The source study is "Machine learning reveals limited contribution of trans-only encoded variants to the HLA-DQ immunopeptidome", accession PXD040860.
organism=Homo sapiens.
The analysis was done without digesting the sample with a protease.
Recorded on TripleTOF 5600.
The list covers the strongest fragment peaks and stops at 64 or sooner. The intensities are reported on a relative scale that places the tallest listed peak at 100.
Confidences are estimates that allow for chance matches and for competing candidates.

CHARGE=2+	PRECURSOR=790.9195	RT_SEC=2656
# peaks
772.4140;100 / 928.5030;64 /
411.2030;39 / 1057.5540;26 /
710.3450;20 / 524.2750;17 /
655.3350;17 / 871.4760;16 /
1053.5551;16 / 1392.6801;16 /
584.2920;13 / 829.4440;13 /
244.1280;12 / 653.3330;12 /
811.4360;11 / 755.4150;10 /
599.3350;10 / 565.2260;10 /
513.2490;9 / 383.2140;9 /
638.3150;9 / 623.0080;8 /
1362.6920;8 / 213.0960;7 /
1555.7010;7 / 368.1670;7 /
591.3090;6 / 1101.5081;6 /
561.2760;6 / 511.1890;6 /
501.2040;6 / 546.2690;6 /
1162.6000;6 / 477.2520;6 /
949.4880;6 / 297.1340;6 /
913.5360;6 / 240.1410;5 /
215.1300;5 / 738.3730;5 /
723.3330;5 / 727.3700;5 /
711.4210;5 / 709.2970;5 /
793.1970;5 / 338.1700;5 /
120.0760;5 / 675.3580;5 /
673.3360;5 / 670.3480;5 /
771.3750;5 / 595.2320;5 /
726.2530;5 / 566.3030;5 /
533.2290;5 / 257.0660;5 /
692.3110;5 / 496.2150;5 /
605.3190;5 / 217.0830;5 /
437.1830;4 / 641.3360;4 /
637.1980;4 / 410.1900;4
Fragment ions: 383.2140 [a3+], 411.2030 [b3+], 524.2750 [b4+], 584.2920 [internal-PMRQA], 653.3330 [b5+], 655.3350 [internal-PMRQAA], 675.3580 [y6+], 710.3450 [b6+], 772.4140 [y7+], 871.4760 [y8+], 928.5030 [y9+], 1057.5540 [y10+], 1392.6801 [b12+]
Best match: (pyro)-QWLLEGVPMRQAAV (99%)
Molecular formula: C72H113N19O19S
Monoisotopic mass: 1579.8181 Da
Error: +4.0 ppm
Protein match: B-cell receptor CD22 (CD22, P20273)
Neutral mass: 1579.824 Da
Stretches of unproven order: Q1-L3, M9-A12, A13-V14